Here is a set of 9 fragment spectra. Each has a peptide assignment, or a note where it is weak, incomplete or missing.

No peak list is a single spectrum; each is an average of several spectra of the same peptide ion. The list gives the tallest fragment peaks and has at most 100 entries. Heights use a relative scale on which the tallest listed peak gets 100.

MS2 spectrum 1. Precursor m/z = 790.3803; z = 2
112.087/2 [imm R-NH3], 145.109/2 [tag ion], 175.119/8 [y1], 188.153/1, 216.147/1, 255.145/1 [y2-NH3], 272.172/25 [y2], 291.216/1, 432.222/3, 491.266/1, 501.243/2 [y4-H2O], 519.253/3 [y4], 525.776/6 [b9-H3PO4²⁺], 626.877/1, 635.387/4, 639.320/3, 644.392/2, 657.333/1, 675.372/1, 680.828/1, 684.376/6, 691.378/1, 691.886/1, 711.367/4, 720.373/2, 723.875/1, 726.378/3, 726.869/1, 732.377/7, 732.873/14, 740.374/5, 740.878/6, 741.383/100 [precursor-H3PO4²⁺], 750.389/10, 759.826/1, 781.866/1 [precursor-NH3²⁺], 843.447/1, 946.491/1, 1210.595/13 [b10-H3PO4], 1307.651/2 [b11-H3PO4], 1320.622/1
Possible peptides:
#1 [iTRAQ4plex]-QPTLRPGS[Phospho]SC[Carbamidomethyl]PR | 0.40
#2 [iTRAQ4plex]-QPTLRPGSS[Phospho]C[Carbamidomethyl]PR | 0.40
#3 [iTRAQ4plex]-QPT[Phospho]LRPGSSC[Carbamidomethyl]PR | 0.10

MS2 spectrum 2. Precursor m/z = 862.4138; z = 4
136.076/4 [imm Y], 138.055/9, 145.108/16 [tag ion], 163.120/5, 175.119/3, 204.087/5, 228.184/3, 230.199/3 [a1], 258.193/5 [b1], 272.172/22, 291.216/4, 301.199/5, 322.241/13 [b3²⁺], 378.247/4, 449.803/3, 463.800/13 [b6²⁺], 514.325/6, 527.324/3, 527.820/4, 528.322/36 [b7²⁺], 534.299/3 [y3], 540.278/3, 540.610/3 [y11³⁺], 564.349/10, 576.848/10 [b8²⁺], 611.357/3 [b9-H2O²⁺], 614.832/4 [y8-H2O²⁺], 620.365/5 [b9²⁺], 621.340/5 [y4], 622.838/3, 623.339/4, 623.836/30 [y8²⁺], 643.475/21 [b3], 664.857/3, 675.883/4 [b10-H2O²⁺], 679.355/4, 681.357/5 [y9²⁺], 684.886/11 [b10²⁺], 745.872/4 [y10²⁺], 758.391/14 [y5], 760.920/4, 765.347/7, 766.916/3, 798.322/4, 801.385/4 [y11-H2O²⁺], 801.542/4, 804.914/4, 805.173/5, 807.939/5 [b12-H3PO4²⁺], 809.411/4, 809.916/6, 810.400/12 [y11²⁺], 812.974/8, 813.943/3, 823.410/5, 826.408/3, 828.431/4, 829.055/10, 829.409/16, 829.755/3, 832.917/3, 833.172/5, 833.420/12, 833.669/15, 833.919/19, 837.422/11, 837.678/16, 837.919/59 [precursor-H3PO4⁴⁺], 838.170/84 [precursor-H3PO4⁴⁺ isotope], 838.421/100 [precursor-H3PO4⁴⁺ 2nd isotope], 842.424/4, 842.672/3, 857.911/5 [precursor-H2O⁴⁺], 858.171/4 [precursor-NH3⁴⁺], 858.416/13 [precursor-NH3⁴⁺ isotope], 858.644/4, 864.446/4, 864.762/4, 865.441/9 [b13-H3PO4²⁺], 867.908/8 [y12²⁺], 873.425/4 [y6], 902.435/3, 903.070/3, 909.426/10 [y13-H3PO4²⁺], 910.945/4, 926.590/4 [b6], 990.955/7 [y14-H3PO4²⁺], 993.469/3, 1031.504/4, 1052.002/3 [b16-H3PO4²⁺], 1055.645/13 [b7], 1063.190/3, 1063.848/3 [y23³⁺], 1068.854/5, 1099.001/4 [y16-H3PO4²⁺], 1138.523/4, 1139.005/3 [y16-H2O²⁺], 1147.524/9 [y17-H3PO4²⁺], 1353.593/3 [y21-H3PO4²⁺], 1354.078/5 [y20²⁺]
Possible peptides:
#1 [iTRAQ4plex]-LLK[iTRAQ4plex]PGEEPSEYT[Phospho]DEEDTK[iTRAQ4plex]DHSK[iTRAQ4plex]QD | 0.95

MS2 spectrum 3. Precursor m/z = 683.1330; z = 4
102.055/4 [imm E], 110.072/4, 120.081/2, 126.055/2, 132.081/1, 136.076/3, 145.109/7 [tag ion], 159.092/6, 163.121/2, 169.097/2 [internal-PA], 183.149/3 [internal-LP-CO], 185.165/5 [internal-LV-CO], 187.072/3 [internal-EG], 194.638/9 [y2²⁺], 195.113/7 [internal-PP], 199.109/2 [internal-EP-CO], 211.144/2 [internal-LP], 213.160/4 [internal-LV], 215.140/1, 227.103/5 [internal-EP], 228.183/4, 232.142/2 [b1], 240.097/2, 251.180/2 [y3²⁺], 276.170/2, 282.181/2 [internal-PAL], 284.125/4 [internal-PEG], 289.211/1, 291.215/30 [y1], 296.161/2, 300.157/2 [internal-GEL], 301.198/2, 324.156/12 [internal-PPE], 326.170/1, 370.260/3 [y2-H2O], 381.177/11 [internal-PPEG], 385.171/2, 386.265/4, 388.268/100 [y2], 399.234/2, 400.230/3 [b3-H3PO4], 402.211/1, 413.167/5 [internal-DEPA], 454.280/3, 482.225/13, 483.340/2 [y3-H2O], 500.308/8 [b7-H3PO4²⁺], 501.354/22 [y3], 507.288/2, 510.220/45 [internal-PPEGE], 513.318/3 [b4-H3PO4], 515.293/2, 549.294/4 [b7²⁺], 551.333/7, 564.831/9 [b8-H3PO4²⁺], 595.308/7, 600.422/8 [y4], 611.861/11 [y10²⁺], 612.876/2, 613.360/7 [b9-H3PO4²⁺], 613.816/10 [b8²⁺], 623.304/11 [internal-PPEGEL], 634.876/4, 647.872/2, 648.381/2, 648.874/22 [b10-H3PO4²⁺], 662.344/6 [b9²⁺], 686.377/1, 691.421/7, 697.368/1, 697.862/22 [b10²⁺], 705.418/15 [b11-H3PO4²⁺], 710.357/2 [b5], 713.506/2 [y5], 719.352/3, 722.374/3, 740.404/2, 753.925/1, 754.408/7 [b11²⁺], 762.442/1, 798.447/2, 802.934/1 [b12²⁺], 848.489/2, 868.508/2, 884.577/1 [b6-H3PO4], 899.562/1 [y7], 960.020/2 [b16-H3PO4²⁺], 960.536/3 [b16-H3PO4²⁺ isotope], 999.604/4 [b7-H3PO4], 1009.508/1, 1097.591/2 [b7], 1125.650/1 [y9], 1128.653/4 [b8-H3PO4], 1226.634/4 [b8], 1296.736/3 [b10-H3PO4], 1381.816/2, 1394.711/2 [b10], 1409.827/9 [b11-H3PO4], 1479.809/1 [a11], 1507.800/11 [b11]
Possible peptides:
#1 [iTRAQ4plex]-SVS[Phospho]LVK[iTRAQ4plex]DEPALPPEGELVLPK[iTRAQ4plex] | 0.95

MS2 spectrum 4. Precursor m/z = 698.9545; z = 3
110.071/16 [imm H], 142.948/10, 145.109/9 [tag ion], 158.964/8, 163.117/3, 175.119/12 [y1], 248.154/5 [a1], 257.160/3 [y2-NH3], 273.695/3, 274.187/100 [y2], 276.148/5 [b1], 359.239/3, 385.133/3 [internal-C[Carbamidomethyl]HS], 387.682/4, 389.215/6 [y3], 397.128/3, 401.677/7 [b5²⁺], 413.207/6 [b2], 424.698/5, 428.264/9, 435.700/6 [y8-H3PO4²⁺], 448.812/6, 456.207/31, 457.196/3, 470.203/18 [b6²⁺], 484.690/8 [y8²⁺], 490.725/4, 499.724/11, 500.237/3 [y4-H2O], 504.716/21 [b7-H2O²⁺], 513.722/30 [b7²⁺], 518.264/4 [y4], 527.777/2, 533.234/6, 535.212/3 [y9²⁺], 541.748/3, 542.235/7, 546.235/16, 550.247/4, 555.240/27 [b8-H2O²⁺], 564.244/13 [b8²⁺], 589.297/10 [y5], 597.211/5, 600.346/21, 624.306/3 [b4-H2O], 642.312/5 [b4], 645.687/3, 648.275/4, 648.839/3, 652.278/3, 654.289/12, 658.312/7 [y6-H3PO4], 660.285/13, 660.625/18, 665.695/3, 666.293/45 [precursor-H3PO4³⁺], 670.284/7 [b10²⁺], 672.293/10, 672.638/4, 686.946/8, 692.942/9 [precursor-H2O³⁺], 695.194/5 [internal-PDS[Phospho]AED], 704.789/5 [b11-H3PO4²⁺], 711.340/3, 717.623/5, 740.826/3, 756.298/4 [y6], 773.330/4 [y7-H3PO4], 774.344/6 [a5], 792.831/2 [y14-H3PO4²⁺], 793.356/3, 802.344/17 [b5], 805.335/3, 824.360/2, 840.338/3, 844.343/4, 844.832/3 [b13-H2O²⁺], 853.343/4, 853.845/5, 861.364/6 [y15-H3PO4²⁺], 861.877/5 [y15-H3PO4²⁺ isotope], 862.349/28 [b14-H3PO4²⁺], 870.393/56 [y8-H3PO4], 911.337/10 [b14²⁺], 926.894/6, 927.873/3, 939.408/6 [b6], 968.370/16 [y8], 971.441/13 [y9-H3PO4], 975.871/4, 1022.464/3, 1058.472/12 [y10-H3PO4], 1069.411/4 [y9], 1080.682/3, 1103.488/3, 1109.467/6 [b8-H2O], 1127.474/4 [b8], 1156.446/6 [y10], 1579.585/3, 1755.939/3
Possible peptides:
#1 [iTRAQ4plex]-MHTQC[Carbamidomethyl]HSTPDS[Phospho]AEDVR | 0.99

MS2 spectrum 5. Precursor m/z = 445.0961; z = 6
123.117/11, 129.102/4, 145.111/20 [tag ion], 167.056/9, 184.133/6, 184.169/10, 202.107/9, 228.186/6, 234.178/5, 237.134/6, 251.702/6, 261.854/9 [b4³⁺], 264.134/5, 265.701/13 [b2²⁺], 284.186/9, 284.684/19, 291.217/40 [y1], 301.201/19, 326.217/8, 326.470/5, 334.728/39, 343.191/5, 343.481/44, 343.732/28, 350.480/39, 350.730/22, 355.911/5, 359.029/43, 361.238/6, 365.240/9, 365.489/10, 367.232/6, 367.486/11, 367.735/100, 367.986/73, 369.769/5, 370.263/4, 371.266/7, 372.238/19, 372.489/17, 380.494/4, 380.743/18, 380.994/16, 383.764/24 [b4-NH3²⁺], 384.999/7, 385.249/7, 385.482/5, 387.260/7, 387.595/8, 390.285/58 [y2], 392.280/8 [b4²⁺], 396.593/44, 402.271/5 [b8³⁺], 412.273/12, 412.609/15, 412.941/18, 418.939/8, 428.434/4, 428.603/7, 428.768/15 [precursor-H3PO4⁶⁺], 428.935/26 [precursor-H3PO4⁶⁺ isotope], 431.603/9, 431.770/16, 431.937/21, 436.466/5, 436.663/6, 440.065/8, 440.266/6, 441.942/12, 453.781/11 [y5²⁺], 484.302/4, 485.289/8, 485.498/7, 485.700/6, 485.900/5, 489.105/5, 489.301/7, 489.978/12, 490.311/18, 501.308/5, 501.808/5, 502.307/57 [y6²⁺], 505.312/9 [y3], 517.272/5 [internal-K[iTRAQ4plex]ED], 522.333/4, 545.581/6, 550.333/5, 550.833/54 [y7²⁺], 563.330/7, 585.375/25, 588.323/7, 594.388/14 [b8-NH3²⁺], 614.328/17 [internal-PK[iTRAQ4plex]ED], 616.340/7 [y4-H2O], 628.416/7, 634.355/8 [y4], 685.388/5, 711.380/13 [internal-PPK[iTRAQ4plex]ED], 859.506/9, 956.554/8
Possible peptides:
#1 [iTRAQ4plex]-LK[iTRAQ4plex]PRPPARPPS[Phospho]PPK[iTRAQ4plex]EDVK[iTRAQ4plex] | 0.99

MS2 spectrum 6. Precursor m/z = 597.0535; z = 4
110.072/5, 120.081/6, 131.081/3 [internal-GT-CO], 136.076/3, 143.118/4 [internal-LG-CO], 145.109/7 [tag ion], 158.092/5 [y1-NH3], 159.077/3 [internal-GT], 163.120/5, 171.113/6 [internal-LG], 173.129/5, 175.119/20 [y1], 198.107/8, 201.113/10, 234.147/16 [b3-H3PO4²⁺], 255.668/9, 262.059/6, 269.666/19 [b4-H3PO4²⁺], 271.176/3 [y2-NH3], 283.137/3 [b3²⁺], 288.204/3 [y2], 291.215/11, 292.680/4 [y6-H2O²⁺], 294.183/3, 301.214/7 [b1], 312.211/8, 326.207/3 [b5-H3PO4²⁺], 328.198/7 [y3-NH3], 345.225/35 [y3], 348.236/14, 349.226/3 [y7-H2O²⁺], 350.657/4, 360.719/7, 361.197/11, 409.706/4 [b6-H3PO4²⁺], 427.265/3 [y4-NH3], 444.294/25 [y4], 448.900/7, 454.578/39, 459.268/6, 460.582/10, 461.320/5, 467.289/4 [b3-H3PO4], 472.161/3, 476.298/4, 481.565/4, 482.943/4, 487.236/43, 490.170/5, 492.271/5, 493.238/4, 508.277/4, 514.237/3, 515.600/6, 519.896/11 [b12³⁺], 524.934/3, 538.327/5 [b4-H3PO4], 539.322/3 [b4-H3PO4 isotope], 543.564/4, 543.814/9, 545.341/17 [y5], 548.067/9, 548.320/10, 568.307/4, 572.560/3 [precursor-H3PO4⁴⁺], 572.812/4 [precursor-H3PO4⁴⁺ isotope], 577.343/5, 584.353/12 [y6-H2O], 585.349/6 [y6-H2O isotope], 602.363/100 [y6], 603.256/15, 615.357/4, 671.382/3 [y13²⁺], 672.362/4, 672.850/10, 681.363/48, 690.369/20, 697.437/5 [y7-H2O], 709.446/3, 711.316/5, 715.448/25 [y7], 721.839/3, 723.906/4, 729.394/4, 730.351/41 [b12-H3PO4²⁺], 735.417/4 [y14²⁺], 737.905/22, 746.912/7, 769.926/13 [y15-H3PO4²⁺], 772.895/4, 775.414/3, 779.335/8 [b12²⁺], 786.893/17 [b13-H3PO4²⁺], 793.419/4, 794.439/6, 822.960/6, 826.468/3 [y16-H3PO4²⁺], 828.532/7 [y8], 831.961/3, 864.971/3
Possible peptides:
#1 [iTRAQ4plex]-RPS[Phospho]ALS[Phospho]QGRGQDLLGTVGIR | 0.99

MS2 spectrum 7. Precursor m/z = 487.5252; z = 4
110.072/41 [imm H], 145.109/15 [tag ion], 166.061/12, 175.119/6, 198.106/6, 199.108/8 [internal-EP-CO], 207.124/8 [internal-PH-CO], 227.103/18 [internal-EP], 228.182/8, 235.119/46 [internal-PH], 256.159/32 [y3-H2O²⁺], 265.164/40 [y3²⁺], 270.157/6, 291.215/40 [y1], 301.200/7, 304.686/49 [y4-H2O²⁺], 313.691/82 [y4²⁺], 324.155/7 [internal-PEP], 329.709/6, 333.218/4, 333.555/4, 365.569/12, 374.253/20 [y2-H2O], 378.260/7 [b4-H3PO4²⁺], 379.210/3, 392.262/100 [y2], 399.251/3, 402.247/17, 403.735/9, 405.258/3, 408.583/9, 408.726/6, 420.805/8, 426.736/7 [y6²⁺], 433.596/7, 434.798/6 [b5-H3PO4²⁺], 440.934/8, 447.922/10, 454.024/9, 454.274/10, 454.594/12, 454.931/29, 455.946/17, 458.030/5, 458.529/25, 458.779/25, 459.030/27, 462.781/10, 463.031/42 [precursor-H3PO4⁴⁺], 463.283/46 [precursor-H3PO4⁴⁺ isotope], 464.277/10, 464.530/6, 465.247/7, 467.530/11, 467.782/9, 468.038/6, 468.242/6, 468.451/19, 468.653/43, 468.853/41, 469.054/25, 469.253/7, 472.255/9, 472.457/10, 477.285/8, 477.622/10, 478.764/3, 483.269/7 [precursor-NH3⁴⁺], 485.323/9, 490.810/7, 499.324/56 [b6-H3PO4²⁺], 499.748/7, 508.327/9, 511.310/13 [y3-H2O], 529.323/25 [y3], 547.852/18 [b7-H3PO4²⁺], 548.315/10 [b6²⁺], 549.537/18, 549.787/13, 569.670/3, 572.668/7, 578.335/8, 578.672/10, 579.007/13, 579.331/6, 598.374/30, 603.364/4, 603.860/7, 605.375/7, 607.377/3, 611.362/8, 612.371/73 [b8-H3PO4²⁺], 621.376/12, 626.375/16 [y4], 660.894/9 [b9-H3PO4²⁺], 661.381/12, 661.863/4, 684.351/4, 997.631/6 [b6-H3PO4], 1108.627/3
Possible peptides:
#1 [iTRAQ4plex]-RLS[Phospho]K[iTRAQ4plex]LEPEPHTK[iTRAQ4plex] | 0.99

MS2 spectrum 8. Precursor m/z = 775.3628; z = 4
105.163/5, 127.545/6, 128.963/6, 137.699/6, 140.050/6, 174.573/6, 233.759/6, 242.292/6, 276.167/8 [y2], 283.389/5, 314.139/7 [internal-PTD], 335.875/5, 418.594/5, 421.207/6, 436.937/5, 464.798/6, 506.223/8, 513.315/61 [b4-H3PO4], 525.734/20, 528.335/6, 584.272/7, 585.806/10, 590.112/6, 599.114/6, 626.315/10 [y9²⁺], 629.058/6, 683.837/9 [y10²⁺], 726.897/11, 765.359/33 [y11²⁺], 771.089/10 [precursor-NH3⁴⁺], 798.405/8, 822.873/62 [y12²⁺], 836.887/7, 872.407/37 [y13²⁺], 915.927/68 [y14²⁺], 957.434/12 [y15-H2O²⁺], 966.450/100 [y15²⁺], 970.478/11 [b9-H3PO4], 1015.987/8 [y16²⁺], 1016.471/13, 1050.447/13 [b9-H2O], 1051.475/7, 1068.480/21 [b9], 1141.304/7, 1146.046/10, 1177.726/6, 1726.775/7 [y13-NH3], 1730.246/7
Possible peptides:
#1 [iTRAQ4plex]-S[Phospho]LSVPTDSGVTSVDYDEEQK[iTRAQ4plex]TSETR | 0.50
#2 [iTRAQ4plex]-SLS[Phospho]VPTDSGVTSVDYDEEQK[iTRAQ4plex]TSETR | 0.40

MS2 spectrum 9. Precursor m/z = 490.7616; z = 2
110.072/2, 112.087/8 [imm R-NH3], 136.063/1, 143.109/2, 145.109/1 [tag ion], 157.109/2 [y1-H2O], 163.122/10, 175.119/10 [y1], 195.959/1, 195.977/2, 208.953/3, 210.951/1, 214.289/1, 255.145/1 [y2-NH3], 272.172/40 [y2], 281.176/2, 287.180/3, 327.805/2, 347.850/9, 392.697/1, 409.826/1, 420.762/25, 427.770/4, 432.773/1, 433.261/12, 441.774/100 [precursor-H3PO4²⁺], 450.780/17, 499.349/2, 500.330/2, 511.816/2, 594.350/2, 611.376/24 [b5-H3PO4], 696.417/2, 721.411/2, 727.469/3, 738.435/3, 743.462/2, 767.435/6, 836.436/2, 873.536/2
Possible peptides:
#1 [iTRAQ4plex]-RT[Phospho]GGLPR | 0.90

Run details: The sample is from Mus musculus. Peptide fragmentation: HCD.